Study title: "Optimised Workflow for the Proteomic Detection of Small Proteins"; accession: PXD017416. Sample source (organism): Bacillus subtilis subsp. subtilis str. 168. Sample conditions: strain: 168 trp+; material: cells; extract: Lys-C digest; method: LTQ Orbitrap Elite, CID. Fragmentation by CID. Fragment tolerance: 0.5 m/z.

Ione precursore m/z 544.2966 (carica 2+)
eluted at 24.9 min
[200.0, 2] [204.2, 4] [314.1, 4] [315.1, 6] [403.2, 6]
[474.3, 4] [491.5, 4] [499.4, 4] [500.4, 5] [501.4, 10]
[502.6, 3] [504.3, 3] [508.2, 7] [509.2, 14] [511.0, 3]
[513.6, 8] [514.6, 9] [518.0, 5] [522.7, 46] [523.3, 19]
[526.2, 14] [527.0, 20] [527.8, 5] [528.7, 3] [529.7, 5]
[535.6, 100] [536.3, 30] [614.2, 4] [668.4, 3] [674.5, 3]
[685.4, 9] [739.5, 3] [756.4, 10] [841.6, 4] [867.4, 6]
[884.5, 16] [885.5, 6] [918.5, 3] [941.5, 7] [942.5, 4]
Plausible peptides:
1. (+43.01)-RLTEAAAQGK, fair, 80%
Measured neutral mass: 1086.579 Da
Assigned peaks: 200.0: b1, 204.2: y2, 314.1: y3-H2O, 315.1: y3-NH3, 403.2: y4, 474.3: y5, 526.2: b4-NH3, 535.6: precursor-H2O²⁺, 536.3: precursor-NH3²⁺, 614.2: b5, 668.4: b6-NH3, 674.5: y7, 685.4: b6, 739.5: b7-NH3, 756.4: b7, 867.4: b8-NH3, 884.5: b8, 885.5: b8 isotope, 941.5: b9, 942.5: b9 isotope